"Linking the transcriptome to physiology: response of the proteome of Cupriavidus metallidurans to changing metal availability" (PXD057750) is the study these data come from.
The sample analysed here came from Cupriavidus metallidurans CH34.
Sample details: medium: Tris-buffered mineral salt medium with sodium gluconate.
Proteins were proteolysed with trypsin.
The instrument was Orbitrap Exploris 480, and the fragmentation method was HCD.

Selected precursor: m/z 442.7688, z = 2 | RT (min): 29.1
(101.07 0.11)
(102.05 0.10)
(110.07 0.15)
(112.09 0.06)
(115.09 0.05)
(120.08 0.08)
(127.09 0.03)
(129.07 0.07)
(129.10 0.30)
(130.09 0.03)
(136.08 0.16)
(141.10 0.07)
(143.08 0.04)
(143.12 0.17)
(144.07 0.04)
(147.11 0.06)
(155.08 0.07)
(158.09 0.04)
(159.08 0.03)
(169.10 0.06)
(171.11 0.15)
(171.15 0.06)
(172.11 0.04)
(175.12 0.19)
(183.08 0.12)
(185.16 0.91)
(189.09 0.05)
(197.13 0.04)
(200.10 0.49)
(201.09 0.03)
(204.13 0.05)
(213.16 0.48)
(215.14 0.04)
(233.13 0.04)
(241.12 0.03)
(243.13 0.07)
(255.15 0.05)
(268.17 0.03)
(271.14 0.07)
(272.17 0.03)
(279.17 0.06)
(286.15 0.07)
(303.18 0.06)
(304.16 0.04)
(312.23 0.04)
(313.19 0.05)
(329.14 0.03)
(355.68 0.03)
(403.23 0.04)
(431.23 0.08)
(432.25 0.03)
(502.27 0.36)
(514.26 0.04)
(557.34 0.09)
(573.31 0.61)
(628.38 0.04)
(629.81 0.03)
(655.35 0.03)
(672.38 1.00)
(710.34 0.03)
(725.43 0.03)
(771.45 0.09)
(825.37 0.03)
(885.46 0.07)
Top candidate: LVVAAQAGR [confident]
Modifications: none | Calculated mass: 883.5240 Da | Intensity explained: 68% | Bonds covered: 7 of 8 | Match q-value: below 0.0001 | Source protein: O-Sialoglycoprotein endopeptidase (yeaZ, Q1LNJ8) | Position in protein: 209-217 | Taxon: Cupriavidus metallidurans | Precursor neutral mass: 883.523 Da | Residues whose order the peaks leave open: A7-G8
Fragment annotation: immonium Q 101.07, immonium R-NH3 112.09, int AA-CO 115.09, int AG 129.07, int AA 143.08, int VA-CO 143.12, y1-NH3 158.09, int VA 171.11, int AQ-CO 172.11, y1 175.12, a2 185.16, int AQ 200.10, b2 213.16, int AAQ 271.14, y3-NH3 286.15, y3 303.18, b3 312.23, y4 431.23, y5 502.27, y6 573.31, y7-NH3 655.35, y7 672.38, y8 771.45